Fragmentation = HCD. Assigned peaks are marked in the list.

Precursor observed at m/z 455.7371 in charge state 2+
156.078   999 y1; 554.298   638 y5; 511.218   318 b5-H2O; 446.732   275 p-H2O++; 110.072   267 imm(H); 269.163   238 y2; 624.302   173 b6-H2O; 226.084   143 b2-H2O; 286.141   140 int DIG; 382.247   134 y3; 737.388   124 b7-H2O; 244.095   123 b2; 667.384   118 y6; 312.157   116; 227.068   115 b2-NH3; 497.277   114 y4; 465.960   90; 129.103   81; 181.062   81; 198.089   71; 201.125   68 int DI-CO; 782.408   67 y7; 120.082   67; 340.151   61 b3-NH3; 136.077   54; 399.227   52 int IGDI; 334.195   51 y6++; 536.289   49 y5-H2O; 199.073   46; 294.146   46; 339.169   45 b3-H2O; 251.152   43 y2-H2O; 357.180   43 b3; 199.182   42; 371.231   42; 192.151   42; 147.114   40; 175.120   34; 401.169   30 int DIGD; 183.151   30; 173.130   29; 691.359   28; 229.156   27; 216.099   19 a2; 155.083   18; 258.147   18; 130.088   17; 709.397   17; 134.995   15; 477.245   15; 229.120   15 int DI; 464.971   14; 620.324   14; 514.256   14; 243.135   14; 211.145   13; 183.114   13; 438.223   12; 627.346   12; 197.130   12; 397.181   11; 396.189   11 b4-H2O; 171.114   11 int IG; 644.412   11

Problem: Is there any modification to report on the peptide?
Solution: No, nothing to report.

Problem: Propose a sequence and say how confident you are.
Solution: QDIGDILH (high, 99%)

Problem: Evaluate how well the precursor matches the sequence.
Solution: Theoretical m/z = 455.7351, thus error = +4.4 ppm.

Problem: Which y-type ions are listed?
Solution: y1, y2, y3, y4, y5, y6 and y7.